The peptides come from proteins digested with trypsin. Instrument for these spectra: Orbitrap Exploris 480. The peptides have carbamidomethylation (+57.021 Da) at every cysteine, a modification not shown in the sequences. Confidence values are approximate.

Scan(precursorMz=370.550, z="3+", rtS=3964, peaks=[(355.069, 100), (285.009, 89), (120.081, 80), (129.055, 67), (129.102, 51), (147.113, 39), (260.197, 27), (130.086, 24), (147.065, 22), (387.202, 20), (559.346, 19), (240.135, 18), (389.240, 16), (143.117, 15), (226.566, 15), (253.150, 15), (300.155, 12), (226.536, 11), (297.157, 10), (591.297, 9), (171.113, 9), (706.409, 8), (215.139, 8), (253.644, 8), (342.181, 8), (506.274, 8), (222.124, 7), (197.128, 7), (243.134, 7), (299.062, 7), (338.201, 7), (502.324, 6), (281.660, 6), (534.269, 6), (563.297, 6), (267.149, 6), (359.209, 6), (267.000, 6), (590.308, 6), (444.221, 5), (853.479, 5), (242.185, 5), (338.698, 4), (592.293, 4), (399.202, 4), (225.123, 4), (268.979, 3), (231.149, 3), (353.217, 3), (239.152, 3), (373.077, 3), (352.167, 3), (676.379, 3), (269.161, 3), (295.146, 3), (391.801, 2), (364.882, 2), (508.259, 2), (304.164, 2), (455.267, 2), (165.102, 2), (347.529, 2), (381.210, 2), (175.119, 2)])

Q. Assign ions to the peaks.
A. y1 = 147.11 | y2 = 260.20 | y3 = 389.24 | y4 = 502.32 | y5 = 559.35 | y6 = 706.41 | y7 = 853.48 | y1-H2O = 129.10 | y1-NH3 = 130.09 | y2-H2O = 242.19 | b2-H2O = 239.15 | b2-NH3 = 240.14 | b2-H2O^2 = 120.08 | b3-NH3 = 387.20 | b4-NH3 = 534.27 | b4-H2O^2 = 267.15 | b5-H2O = 590.31 | b5-NH3 = 591.30 | int(GIE) = 300.16 | int(FFG) = 352.17

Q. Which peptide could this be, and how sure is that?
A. QKFFGIELK
Confidence: very strong
Close rivals: none found

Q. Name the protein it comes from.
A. Lactate dehydrogenase-like oxidoreductase (Ferpe_0133, H9U9U5), residues 141 to 149.

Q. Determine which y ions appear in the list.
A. y1, y2, y3, y4, y5, y6 and y7.

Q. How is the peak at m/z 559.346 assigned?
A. m/z 559.346, ion y5, the last 5 residues (GIELK), charge 1+.

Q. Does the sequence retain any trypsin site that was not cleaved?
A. Uncut after K2; total 1.